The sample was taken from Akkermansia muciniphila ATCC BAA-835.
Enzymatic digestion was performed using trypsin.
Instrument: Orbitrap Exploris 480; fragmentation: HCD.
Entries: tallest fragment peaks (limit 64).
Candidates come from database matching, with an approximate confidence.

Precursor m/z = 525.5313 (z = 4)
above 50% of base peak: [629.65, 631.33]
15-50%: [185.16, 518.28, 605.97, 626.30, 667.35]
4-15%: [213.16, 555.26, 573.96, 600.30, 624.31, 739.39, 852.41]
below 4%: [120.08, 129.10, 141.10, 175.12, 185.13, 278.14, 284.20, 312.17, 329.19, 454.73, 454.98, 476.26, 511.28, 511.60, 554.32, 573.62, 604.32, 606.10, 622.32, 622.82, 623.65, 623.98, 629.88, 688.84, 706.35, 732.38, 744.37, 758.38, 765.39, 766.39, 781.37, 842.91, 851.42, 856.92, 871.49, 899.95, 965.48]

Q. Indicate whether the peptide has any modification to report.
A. None.

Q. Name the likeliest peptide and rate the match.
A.
1. VIAPWRDPEFRQQFPGR [very high]

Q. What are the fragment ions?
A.
imm F: 120.08
y1: 175.12
IA internal: 185.13
a2: 185.16
b2: 213.16
b3: 284.20
y3-NH3: 312.17
y3: 329.19
y14++++: 454.73
y14++++ isotope: 454.98
y4: 476.26
APWR internal: 511.28
y12+++: 511.60
y8++: 518.28
PWRD internal: 555.26
y13+++: 573.62
y13+++ isotope: 573.96
y5: 604.32
y14+++: 605.97
y10-H2O++: 622.32
y10-NH3++: 622.82
y15+++: 629.65
y10++: 631.33
y16+++: 667.35
y11++: 688.84
y6: 732.38
b12-H2O++: 739.39
y12-NH3++: 758.38
PWRDPE internal: 781.37
y13-NH3++: 851.42
y14-NH3++: 899.95